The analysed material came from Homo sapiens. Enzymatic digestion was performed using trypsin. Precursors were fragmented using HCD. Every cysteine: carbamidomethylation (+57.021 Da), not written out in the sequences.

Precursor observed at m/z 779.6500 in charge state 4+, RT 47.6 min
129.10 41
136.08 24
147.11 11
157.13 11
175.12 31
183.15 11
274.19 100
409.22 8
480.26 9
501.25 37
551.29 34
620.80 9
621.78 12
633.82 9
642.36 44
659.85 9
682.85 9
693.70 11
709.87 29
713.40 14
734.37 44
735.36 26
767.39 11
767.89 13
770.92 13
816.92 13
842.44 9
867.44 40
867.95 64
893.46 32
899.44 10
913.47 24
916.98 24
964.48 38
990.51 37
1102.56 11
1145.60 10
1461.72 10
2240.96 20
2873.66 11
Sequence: QAEKM(ox)GYKAIFVTVDTPYLGNRLDDVR (90%)
Modified residues: oxidation on M5 | Chemical formula: C138H219N37O43S | Monoisotopic mass: 3114.5808 Da | Bond coverage: 8 of 26 | Organism: Homo sapiens | Precursor neutral mass: 3114.571 Da
Labelled peaks: 136.08 (imm(Y)), 175.12 (y1), 274.19 (y2), 633.82 (b11-NH3(2+)), 682.85 (b12-H2O(2+)), 709.87 (y12(2+)), 767.39 (y13(2+)), 767.89 (y13(2+) 13C), 816.92 (y14(2+)), 867.44 (y15(2+)), 867.95 (y15(2+) 13C), 916.98 (y16(2+)), 990.51 (y17(2+))